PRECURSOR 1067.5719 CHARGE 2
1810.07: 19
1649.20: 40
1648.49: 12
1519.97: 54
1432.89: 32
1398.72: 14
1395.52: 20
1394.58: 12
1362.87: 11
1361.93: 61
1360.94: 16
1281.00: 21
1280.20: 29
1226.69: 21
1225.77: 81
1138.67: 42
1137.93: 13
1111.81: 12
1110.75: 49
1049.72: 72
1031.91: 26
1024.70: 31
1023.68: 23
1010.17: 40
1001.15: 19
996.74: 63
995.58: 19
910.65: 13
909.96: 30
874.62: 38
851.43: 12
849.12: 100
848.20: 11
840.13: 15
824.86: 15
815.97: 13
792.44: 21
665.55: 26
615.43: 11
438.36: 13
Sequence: DSIAVESAK[Label:13C(6)15N(2)]DNPYANLIAVK[Label:13C(6)15N(2)], 99%
Elemental formula: C81[13C]12H152N20[15N]4O32
Theoretical neutral mass: 2133.1288 Da
Backbone bonds with an ion: 15 of 19
Source protein: Lipoprotein (NWMN_0782, A0A0H3K6X5)
Position in protein: 217-236
Organism: Staphylococcus aureus
Residues the ladder does not order: S2-I3, P12-Y13, A18-K20
Ion assignments:
1810.07: 19 (b17)
1649.20: 40 (y15)
1648.49: 12 (?)
1519.97: 54 (y14)
1432.89: 32 (y13)
1398.72: 14 (b13)
1395.52: 20 (?)
1394.58: 12 (?)
1362.87: 11 (y12 isotope)
1361.93: 61 (y12)
1360.94: 16 (?)
1281.00: 21 (?)
1280.20: 29 (?)
1226.69: 21 (y11 isotope)
1225.77: 81 (y11)
1138.67: 42 (b11)
1137.93: 13 (?)
1111.81: 12 (y10 isotope)
1110.75: 49 (y10)
1049.72: 72 (?)
1031.91: 26 (?)
1024.70: 31 (b10)
1023.68: 23 (?)
1010.17: 40 (y19++)
1001.15: 19 (y19-H2O++)
996.74: 63 (y9)
995.58: 19 (?)
910.65: 13 (?)
909.96: 30 (y17++)
874.62: 38 (y16++)
851.43: 12 (?)
849.12: 100 (b16++)
848.20: 11 (?)
840.13: 15 (?)
824.86: 15 (?)
815.97: 13 (?)
792.44: 21 (b15++)
665.55: 26 (y6)
615.43: 11 (b6)
438.36: 13 (y4)

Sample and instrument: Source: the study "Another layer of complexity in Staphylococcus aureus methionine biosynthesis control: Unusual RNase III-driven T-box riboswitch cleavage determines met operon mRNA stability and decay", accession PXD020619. The specimen is from Staphylococcus aureus subsp. aureus str. Newman. The sample: strain: Newman; material: cells; medium: chemically defined medium without methionine; treatment: methionine addition after methionine deprivation; dose: 10 mM methionine. Protease for the digest: trypsin. MS2 resolution: low (0.5 m/z tolerance).